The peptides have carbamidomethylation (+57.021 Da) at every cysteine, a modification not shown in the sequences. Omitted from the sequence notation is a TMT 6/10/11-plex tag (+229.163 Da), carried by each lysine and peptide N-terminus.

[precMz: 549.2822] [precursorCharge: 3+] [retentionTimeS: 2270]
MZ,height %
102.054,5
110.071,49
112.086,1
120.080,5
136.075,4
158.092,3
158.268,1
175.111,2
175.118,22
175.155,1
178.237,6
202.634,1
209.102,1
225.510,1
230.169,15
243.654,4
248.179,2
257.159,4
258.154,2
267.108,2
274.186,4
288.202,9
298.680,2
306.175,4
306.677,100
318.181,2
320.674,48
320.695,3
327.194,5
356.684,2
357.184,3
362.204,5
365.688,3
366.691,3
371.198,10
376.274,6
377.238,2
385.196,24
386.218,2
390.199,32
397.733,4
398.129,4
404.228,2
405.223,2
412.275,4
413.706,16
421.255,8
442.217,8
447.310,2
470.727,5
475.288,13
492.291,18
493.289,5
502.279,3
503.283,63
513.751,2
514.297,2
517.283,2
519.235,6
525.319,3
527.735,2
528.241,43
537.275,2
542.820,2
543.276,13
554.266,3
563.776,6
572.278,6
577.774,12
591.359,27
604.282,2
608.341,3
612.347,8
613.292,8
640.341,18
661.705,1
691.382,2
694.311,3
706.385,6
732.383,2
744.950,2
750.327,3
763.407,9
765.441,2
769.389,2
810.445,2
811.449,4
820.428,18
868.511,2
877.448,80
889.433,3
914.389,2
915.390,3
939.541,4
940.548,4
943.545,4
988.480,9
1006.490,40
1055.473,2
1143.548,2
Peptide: CLHEGGGDVAFVR [near certain]
Molecular formula: C68[13C]4H113N20[15N]O21S | Calculated mass: 1644.8245 Da | Precursor mass error: +0.2 ppm | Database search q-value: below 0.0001 | Source protein: Lactotransferrin (LTF, A0ABI7ZHK1) | Protein positions: 217-229 | Taxon: Felis catus | Measured neutral mass: 1644.825 Da | Order not shown by the fragments: none
Annotation:
Imm-E	102.054
Imm-H	110.071
Imm-R-NH3	112.086
Imm-F	120.080
y1-NH3	158.092
y1	175.118
cleaved tag	230.169
y2-NH3	257.159
internal HE	267.108
y2	274.186
internal VAF	318.181
b3^2+	320.674
a1	362.204
b4^2+	385.196
b1	390.199
y3-NH3	404.228
b5^2+	413.706
y3	421.255
b6^2+	442.217
b7^2+	470.727
a2	475.288
y4	492.291
b2	503.283
b8-H2O^2+	519.235
b8^2+	528.241
precursor-H2O^3+	543.276
y11^2+	572.278
b9^2+	577.774
y5	591.359
b10-H2O^2+	604.282
a3	612.347
b10^2+	613.292
b3	640.341
y6	706.385
y7	763.407
b4	769.389
y8	820.428
y9	877.448
y10-H2O	988.480
y10	1006.490
b8	1055.473
y11	1143.548

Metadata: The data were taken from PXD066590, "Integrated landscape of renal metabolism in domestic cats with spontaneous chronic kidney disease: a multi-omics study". Organism: Felis catus. Recorded for this sample: material: kidney cortex. The digestion used trypsin. MS instrument: Orbitrap Fusion Lumos.